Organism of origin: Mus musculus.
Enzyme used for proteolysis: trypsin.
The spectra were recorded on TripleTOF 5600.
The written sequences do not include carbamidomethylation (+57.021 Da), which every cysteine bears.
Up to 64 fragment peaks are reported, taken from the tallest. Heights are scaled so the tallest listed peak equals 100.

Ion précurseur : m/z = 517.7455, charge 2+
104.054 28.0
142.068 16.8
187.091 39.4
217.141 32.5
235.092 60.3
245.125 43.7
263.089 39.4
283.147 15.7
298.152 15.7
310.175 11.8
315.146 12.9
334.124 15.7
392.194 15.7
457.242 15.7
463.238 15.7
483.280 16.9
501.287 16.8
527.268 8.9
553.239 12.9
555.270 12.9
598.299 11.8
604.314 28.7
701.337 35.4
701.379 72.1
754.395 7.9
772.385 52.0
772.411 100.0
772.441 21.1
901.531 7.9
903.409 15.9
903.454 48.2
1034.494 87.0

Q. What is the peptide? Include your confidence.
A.
#1 MMAPFFYK, firm

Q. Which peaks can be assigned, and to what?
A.
310.175  y2
457.242  y3
604.314  y4
701.379  y5
772.411  y6
903.454  y7
263.089  b2
334.124  b3
235.092  a2
463.238  internal APFF
104.054  Imm-M

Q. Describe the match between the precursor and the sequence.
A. We calculate m/z 517.7455, so the error is -0.1 ppm.

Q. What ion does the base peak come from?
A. Identity of m/z 772.411: y6 - the last 6 residues (APFFYK), charge 1+.

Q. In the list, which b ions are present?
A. b2 and b3.